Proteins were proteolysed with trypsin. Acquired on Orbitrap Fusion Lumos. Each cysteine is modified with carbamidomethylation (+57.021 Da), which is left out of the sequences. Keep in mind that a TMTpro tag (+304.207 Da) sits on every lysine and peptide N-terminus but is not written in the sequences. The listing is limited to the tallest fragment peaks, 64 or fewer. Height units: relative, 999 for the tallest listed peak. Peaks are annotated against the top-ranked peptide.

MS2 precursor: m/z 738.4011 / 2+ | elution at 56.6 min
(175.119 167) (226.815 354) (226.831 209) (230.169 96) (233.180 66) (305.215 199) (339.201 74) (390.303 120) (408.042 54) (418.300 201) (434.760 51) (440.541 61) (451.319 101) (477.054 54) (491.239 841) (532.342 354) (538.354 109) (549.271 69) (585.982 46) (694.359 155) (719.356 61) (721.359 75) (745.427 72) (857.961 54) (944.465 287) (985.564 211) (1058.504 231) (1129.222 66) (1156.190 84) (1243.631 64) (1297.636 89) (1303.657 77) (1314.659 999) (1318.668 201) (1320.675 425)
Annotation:
y1 175.12
y4 491.24
y6 719.36
y8 944.47
y9 1058.50
b1 418.30
b2 532.34
b6 985.56
a1 390.30
internal PQI 339.20
tag ion 305.22
Interpretation: LNPQIDMGQR (very strong)
PTMs: only the fixed ones
Calculated monoisotopic mass: 1474.7887 Da
Error: -0.7 ppm
Explained intensity: 43%
Backbone bonds with an ion: 5 of 9
Residues the ladder does not order: P3-Q4, I5-D6, M7-Q9